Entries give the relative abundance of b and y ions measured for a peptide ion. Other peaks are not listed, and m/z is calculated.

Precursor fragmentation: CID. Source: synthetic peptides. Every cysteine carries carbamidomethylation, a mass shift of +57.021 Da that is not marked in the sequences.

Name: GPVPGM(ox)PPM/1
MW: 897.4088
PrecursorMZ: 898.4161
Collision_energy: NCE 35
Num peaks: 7
344.164 26 y3
491.199 16 y4
555.260 35 b6
645.273 100 y6
652.312 2 b7
744.342 5 y7
749.365 2 b8

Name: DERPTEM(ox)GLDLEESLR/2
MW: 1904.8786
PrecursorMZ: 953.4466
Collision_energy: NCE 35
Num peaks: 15
375.235 2 y3
401.178 2 b3
504.278 4 y4
728.321 4 b6
746.404 30 y6
753.361 2 y13 2+
831.412 13 y14 2+
895.933 100 y15 2+
1031.537 2 y9
1045.462 4 b9
1160.489 17 b10
1178.572 4 y10
1402.615 2 b12
1505.715 4 y13
1531.658 4 b13

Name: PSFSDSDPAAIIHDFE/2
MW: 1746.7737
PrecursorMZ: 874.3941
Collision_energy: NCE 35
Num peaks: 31
295.129 1 y2
332.160 2 b3
419.193 2 b4
534.219 20 b5
547.215 22 y4
621.251 5 b6
660.299 33 y5
669.820 8 b13 2+
708.818 3 y13 2+
727.333 26 b14 2+
736.278 69 b7
773.383 24 y6
782.352 8 y14 2+
800.868 21 b15 2+
825.868 3 y15 2+
833.331 3 b8
844.420 15 y7
904.368 9 b9
915.457 3 y8
975.405 18 b10
1012.510 100 y9
1088.490 25 b11
1127.537 11 y10
1201.573 18 b12
1214.569 19 y11
1329.596 7 y12
1338.632 3 b13
1416.628 9 y13
1453.659 3 b14
1563.696 5 y14
1650.728 1 y15